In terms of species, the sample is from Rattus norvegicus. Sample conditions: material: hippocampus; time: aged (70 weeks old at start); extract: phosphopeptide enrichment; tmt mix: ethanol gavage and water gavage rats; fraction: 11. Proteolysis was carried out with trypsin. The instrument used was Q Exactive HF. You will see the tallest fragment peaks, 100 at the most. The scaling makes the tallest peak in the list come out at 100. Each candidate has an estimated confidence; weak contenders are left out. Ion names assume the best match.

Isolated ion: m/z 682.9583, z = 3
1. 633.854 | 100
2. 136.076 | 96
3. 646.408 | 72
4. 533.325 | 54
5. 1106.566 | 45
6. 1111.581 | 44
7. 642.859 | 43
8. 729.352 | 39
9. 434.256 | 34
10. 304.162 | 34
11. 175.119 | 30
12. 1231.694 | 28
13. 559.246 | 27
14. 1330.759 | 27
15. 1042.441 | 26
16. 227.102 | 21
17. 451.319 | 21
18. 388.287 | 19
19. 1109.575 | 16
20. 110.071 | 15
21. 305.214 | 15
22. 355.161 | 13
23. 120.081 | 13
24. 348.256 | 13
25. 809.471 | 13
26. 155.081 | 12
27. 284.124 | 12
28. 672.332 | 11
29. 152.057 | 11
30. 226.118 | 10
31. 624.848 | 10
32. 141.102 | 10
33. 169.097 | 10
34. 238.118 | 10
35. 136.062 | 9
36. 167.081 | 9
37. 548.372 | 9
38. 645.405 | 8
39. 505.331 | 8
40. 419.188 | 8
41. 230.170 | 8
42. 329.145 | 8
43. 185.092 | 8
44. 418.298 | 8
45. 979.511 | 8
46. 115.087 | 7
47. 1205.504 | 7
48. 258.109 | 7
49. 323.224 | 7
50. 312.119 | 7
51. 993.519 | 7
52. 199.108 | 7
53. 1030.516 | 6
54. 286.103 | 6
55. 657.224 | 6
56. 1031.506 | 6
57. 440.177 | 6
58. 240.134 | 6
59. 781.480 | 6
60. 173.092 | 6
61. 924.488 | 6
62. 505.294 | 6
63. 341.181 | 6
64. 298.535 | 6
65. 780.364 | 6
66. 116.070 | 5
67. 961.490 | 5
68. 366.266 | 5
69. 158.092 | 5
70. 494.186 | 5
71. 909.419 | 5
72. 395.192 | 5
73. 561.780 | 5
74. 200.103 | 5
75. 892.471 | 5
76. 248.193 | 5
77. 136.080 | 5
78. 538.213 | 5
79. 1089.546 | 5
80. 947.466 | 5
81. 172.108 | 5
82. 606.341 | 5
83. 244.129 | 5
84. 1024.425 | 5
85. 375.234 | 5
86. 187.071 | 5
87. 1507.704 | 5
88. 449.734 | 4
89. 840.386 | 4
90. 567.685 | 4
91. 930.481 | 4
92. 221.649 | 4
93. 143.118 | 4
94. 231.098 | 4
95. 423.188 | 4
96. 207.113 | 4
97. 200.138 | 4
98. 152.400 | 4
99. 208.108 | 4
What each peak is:
175.119,y1 +R
304.162,y2 +E
419.188,y3 +D
657.224,y5 +S[Phospho]A
434.256,b1 +[TMTpro]-E
533.325,b2 +V
646.408,b3 +L
809.471,b4 +Y
158.092,y1-17
559.246,y5-98
672.332,y6-98
729.352,y7-98
993.519,b6-98
505.331,a2
781.480,a4
136.076,Imm-Y
305.214,cleaved tag
Candidate: [TMTpro]-EVLYDS[Phospho]EGLS[Phospho]ADER
Confidence in the match: 0.99
Modified residues: a TMTpro tag on the N-terminus, phosphorylation on S6 and phosphorylation on S10
Elemental formula: C74[13C]7H130N18[15N]2O37P2
Monoisotopic mass: 2045.8557 Da
Precursor mass error: -1.3 ppm
Backbone bonds with an ion: 8 of 13
Source protein: Splicing factor, arginine/serine-rich 19 (Scaf1, Q63624)
Taxon: Rattus norvegicus
Measured neutral mass: 2045.853 Da